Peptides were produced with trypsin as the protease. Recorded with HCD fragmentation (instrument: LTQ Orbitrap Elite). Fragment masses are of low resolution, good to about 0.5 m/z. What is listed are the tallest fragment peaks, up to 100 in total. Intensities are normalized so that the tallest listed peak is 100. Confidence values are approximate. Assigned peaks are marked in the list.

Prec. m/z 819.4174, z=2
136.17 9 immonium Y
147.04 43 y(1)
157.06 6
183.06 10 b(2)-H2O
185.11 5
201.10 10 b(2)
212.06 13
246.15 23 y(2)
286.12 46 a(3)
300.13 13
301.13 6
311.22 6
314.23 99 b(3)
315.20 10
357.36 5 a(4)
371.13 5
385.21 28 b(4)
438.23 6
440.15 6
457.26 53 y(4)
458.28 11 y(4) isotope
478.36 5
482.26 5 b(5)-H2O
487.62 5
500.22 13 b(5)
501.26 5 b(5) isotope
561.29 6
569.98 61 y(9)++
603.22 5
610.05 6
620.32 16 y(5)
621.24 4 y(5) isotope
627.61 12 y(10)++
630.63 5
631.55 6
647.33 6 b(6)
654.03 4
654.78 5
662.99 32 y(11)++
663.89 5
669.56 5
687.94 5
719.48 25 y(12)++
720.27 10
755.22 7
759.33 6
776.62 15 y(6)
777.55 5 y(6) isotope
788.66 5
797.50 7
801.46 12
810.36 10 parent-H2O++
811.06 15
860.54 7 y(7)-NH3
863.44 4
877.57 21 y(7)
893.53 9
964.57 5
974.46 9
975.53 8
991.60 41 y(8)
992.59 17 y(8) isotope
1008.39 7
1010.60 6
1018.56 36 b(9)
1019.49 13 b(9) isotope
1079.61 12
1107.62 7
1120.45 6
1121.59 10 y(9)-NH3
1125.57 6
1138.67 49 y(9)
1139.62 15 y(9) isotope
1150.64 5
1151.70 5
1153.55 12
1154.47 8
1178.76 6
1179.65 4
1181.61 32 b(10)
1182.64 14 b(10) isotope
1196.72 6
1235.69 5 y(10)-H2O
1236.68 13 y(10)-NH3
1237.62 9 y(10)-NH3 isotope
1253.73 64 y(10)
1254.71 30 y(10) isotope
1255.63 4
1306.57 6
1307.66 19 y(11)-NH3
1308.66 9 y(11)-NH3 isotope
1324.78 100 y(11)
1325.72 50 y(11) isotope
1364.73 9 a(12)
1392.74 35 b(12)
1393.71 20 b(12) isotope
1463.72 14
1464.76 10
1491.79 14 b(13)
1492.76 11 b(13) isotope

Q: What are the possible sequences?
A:
1) [Formyl]-TAIADFNTRYPNVK | 90%

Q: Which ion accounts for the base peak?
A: m/z 1324.78 is labelled y(11), which refers to the last 11 residues (ADFNTRYPNVK), charge 1+.